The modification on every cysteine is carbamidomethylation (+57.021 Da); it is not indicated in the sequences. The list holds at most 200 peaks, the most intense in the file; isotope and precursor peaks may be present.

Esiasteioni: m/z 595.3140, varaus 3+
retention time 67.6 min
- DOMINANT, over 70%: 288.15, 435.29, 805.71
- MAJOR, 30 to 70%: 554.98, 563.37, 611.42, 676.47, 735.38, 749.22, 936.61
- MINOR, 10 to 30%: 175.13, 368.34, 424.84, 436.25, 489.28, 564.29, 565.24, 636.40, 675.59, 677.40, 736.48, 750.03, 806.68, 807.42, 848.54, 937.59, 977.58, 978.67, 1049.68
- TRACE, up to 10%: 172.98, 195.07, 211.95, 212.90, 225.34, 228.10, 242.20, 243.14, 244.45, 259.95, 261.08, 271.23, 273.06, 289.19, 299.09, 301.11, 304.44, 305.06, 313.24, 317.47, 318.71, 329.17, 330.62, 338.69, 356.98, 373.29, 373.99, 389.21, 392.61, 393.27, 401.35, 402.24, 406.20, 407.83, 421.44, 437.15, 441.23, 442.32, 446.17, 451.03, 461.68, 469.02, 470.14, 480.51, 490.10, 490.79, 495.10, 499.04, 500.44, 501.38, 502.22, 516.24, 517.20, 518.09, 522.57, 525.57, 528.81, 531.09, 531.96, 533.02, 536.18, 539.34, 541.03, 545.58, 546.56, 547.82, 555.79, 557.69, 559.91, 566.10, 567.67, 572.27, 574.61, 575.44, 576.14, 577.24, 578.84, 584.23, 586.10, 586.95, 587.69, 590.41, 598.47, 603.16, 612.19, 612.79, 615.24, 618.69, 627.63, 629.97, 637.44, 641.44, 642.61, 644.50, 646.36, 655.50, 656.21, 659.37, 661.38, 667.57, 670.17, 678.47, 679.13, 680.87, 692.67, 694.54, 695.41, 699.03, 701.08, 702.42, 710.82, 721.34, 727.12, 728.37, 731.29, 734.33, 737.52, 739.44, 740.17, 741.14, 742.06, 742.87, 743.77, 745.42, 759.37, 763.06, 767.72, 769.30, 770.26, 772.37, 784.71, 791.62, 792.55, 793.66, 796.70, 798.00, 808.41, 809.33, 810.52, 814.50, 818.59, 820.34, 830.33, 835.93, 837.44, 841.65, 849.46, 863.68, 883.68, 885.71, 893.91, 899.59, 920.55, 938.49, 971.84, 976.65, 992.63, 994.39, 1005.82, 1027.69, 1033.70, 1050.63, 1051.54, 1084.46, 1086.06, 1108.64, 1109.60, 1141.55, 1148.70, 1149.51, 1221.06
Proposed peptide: HGGANQAVIEMLQFIR, probability 99%
PTMs: none
Intensity explained: 65%
Protein match: Citrate synthase (L860_06925, A0A9X5R0P0)
Position in protein: 263-278
Protein's organism: Cutibacterium granulosum
Explained peaks:
805.71,b15²⁺
435.29,y3
288.15,y2
749.22,b14²⁺
563.37,y4
611.42,b12²⁺
554.98,b11²⁺
676.47,y5
735.38,b8
936.61,y7
675.59,b13²⁺
424.84,b9²⁺
489.28,b10²⁺
368.34,b8²⁺
636.40,b7
977.58,b10
677.40,y5 13C
1049.68,y8
175.13,y1
736.48,b8 13C
436.25,y3 13C
807.42,y6
937.59,y7 13C
564.29,y4 13C
848.54,b9
978.67,b10 13C
318.71,b7²⁺
1108.64,b11
1050.63,y8 13C
849.46,b9 13C
808.41,y6 13C
1148.70,y9
637.44,b7 13C
1109.60,b11 13C
1149.51,y9 13C

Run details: Sample from Cutibacterium granulosum DSM 20700. enzyme=trypsin. The measurements used Orbitrap Fusion Lumos as the mass spectrometer and CID for fragmentation. Fragments were measured at unit resolution, so match them within 0.5 m/z.